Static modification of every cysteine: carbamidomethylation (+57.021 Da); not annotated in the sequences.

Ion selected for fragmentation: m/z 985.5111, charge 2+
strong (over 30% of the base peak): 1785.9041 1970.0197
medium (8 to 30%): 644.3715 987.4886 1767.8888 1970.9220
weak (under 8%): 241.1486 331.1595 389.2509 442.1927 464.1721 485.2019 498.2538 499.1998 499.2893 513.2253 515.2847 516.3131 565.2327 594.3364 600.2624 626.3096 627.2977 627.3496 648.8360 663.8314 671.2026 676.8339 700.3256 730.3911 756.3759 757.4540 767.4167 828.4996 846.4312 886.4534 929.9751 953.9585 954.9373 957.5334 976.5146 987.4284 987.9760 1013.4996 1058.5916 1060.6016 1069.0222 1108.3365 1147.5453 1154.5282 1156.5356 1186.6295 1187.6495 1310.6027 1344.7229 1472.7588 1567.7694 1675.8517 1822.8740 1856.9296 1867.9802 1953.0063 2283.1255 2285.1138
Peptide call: IAPTDQGTQTEALQQLQK [99%]
Mods: none
Molecular formula: C83H140N24O31
Precursor error: -2.0 ppm
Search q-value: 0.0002
Specificity: one end was not made by the enzyme
Peak identities:
331.1595: internal-TQT
442.1927: internal-PTDQ
498.2538: b5
499.2893: y4-NH3
516.3131: y4
600.2624: internal-PTDQGT
626.3096: b6
627.3496: y5-NH3
644.3715: y5
757.4540: y6
828.4996: y7
957.5334: y8
976.5146: precursor-H2O^2
1013.4996: b10
1058.5916: y9
1186.6295: y10
1344.7229: y12
1472.7588: y13
1767.8888: y16-H2O
1785.9041: y16
1856.9296: y17
1970.0197: precursor

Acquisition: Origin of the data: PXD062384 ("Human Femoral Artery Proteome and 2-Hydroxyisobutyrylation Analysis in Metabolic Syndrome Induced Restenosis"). The specimen is from Homo sapiens. Proteins were digested with trypsin. Measurements were performed with timsTOF Pro as the instrument. Peaks come from MaxQuant's processed lists, in which most multiply charged fragments are given as 1+.